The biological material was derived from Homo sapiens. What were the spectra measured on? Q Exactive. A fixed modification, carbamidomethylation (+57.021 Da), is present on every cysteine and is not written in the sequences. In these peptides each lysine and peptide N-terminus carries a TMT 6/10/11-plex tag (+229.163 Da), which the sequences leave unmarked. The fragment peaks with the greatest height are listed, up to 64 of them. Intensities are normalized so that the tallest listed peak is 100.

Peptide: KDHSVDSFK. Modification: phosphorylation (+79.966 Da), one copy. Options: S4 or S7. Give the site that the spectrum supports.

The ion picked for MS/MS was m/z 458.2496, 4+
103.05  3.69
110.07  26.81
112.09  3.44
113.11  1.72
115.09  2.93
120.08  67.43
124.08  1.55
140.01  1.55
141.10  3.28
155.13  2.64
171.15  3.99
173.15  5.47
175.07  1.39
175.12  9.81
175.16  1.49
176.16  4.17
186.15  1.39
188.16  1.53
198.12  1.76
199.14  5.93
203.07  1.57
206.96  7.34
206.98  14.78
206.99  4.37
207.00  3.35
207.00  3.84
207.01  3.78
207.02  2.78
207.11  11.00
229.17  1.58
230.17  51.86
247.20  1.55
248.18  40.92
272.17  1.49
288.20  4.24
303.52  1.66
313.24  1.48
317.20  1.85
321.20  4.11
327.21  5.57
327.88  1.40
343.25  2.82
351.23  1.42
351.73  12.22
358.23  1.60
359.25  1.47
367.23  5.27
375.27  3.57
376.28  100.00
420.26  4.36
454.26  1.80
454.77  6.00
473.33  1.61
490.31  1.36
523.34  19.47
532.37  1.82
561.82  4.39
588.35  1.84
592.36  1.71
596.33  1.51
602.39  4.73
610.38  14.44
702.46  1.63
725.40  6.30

So it is S4: KDHS(ph)VDSFK. The signal assigned to y3+ at 610.38 and y4+ at 725.40 is compatible with S4 and not with S7.

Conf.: 99%
Explained peaks: 110.07 immonium H, 120.08 immonium F, 175.07 int(DS-CO), 203.07 int(DS), 230.17 cleaved tag, 351.73 b2++, 359.25 y1-NH3+, 376.28 y1+, 420.26 b3++, 454.77 b4-H3PO4++, 523.34 y2+, 561.82 b6-H3PO4++, 592.36 y3-H2O+, 610.38 y3+, 702.46 b2+, 725.40 y4+